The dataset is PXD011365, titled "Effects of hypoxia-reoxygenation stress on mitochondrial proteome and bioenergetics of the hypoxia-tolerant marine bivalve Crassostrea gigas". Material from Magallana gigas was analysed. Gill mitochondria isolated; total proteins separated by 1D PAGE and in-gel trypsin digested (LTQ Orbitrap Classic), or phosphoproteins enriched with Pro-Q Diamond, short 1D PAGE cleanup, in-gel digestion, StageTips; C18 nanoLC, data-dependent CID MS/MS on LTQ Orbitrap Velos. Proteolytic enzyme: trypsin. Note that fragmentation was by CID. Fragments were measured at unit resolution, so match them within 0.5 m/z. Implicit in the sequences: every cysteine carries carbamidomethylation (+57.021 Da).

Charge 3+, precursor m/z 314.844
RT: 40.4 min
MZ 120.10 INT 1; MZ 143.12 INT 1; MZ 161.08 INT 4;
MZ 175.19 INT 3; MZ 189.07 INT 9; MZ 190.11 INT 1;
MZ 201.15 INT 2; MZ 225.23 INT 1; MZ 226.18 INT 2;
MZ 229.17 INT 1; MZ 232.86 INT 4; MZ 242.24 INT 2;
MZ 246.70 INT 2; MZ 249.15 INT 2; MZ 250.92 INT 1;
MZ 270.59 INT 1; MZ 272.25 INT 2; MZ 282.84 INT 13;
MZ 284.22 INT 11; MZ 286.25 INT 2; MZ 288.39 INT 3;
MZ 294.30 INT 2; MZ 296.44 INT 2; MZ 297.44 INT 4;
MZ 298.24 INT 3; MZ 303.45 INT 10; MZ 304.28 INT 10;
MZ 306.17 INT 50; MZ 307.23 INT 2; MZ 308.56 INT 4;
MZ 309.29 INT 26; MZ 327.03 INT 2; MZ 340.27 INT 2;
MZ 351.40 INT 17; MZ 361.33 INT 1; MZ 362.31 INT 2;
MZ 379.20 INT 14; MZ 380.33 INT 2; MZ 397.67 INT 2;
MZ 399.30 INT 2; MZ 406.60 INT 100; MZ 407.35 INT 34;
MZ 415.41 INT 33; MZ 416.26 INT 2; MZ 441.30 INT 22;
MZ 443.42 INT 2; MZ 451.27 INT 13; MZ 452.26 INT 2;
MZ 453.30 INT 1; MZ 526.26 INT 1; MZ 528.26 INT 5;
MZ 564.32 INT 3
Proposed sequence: LQHLFER
Confidence in the match: confident, 99%
Mods: none | Chemical formula: C43H67N13O11 | Matched intensity: 24% | Bond coverage: 5 of 6 | Residues the ladder does not order: F5-E6
Annotation:
ion	m/z
y6(2+)	415.41
y5(2+)	351.40
b3	379.20
y3	451.27
y4(2+)	282.84
y1	175.19
y4	564.32
b3-NH3	362.31
b4(2+)	246.70
y3 13C	452.26
b3 13C	380.33
b2	242.24